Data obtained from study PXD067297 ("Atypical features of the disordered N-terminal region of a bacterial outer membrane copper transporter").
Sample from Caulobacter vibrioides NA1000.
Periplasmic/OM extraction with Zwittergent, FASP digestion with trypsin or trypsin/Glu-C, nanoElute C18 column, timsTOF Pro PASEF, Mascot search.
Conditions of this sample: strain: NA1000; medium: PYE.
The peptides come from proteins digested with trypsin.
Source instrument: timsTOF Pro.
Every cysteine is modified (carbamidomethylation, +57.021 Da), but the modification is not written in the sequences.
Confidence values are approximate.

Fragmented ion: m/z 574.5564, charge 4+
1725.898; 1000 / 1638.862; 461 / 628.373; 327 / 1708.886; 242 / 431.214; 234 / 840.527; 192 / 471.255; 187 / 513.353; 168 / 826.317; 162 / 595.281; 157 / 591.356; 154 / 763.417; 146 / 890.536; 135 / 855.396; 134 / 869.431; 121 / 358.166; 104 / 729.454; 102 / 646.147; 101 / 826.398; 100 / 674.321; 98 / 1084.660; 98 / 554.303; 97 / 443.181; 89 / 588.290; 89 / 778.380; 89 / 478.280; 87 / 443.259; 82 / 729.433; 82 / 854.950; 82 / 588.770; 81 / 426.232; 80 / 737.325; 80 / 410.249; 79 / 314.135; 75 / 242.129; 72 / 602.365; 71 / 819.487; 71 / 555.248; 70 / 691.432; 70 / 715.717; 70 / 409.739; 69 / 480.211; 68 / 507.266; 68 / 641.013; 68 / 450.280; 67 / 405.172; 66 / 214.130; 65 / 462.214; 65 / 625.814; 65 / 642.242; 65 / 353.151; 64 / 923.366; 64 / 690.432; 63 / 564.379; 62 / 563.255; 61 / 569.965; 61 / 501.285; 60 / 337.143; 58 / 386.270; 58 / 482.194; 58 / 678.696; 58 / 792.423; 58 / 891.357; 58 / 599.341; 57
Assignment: SGVNIVSGGTDSHLMLVDLRPK (prob. 90%)
Molecular formula: C98H167N29O32S
Theoretical neutral mass: 2294.2053 Da
Precursor mass error: -3.8 ppm
Share of listed intensity explained: 40%
Bonds covered: 8 of 21
Species: Caulobacter vibrioides
Observed mass: 2294.196 Da
Interpreted peaks: b4 at 358.17, a5 at 443.26, b5 at 471.26, y4 at 513.35, y10-H2O 2+ at 602.37, y5 at 628.37, y7 at 840.53, y16-NH3 2+ at 854.95, y9 at 1084.66, y15 at 1638.86, y16-NH3 at 1708.89, y16 at 1725.90